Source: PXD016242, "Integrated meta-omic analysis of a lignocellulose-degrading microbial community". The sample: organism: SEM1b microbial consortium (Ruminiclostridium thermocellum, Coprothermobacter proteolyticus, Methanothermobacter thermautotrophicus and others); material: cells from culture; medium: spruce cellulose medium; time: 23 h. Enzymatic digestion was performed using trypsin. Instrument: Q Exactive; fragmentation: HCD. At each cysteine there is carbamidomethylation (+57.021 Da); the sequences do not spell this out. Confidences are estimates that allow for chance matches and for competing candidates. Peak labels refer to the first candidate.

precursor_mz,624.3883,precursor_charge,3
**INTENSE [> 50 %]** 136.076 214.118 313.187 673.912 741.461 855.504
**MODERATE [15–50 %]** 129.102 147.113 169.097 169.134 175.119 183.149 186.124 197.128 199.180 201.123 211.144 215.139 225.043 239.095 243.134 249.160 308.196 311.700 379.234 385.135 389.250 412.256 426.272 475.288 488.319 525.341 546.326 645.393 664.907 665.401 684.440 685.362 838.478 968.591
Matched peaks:
175.119 → y1 +R
389.250 → y3 +TI
488.319 → y4 +V
684.440 → y6 +PV
741.461 → y7 +G
855.504 → y8 +N
968.591 → y9 +L
673.912 → y13(2+)
214.118 → b2 +VN
313.187 → b3 +V
412.256 → b4 +V
525.341 → b5 +L
838.478 → y8-17
664.907 → y13-18(2+)
665.401 → y13-17(2+)
186.124 → a2
169.134 → internal PV-28
183.149 → internal LP-28
197.128 → internal PV
201.123 → internal VT
211.144 → internal LP
215.139 → internal TI
308.196 → internal LPP
379.234 → internal PPIA
426.272 → internal NVVL
Possible identities:
1) VNVVLPPIALNGPVVTIR, almost certain
Mods: none; Chemical formula: C87H151N23O22; Explained intensity: 64%; Backbone bonds with an ion: 11 of 17; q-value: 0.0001; Observed mass: 1870.143 Da